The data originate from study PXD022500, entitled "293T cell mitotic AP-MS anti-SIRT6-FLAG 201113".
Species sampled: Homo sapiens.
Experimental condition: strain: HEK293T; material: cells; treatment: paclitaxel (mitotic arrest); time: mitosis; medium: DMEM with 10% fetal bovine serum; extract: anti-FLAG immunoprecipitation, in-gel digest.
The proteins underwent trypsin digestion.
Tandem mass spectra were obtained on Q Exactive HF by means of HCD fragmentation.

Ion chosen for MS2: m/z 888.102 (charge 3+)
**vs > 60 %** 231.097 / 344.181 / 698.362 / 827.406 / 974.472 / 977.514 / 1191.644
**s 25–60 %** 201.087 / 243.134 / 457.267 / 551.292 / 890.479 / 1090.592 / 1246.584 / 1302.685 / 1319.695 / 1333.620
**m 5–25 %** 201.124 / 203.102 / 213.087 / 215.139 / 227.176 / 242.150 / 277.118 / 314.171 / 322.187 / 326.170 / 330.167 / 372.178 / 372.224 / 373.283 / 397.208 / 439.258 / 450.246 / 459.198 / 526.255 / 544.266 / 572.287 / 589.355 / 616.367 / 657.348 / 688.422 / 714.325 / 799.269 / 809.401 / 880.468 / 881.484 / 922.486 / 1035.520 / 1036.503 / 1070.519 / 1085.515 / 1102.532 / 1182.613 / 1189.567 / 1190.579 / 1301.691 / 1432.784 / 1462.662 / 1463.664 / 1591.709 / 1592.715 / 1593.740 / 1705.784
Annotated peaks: 322.187 = y2 +FR, 450.246 = y3 +Q, 551.292 = y4 +T, 698.362 = y5 +F, 827.406 = y6 +E, 974.472 = y7 +F, 1102.532 = y8 +Q, 1189.567 = y9 +S, 1246.584 = y10 +G, 1333.620 = y11 +S, 1462.662 = y12 +E, 1591.709 = y13 +E, 201.087 = b2 +AE, 314.171 = b3 +I, 544.266 = b5 +TE, 657.348 = b6 +L, 809.401 = y6-H2O, 1085.515 = y8-NH3, 397.208 = b4-H2O, 526.255 = b5-H2O, 1182.613 = b11-H2O, 326.170 = EIT-H2O internal, 330.167 = ELS internal, 344.181 = EIT internal, 372.178 = LEE internal, 457.267 = ITEL internal, 1190.579 = y9 13C, 1463.664 = y12 13C
Assignment: AEITELSTILEESGSQFEFTQFR (secure)
Calculated monoisotopic mass: 2661.2810 Da
Share of listed intensity explained: 52%
Cleavages seen: 16 of 22
Protein match: Breast cancer type 2 susceptibility protein (BRCA2, P51587)
Position in protein: 1109-1131
Order taken from the database: A1-E2, T4-E5, S7-L10, F22-R23